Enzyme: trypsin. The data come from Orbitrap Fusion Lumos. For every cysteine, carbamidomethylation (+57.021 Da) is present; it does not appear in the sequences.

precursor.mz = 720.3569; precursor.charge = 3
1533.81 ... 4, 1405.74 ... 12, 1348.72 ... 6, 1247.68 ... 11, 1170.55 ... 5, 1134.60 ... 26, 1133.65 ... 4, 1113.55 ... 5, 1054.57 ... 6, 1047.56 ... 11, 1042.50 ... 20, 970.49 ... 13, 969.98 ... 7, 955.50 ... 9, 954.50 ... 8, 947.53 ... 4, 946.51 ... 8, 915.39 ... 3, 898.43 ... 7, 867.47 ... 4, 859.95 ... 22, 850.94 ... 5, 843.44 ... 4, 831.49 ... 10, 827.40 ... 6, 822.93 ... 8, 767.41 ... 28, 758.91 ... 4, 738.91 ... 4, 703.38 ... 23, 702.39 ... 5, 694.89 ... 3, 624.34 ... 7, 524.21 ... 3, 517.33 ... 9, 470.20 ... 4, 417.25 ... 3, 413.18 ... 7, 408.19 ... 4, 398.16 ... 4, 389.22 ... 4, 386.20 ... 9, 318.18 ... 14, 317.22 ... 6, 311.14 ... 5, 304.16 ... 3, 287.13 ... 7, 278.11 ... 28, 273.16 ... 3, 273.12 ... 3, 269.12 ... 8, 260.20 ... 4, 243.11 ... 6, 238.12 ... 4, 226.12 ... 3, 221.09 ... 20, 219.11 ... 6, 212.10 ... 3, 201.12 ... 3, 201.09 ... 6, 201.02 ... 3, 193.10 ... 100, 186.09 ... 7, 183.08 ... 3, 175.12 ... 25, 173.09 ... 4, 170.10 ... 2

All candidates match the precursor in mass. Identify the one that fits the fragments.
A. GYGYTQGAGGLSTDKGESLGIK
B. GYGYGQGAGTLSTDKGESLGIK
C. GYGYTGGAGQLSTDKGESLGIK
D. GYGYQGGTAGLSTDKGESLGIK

Answer: B
Totals of matched b and y ions: 13 for A, 19 for B, 13 for C and 16 for D.

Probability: 0.99
Peak identities:
m/z 186.09: int(GQ)
m/z 193.10: a2
m/z 201.12: int(LS)
m/z 221.09: b2
m/z 243.11: int(GQG)
m/z 260.20: y2
m/z 278.11: b3
m/z 287.13: int(GAGT)
m/z 317.22: y3
m/z 517.33: y5
m/z 624.34: y12(2+)
m/z 703.38: y14(2+)
m/z 738.91: y15(2+)
m/z 767.41: y16(2+)
m/z 822.93: y17-NH3(2+)
m/z 831.49: y8
m/z 850.94: y18-H2O(2+)
m/z 859.95: y18(2+)
m/z 946.51: y9
m/z 969.98: y20(2+)
m/z 970.49: y20(2+) M+1
m/z 1047.56: y10
m/z 1134.60: y11
m/z 1247.68: y12
m/z 1348.72: y13
m/z 1405.74: y14
m/z 1533.81: y16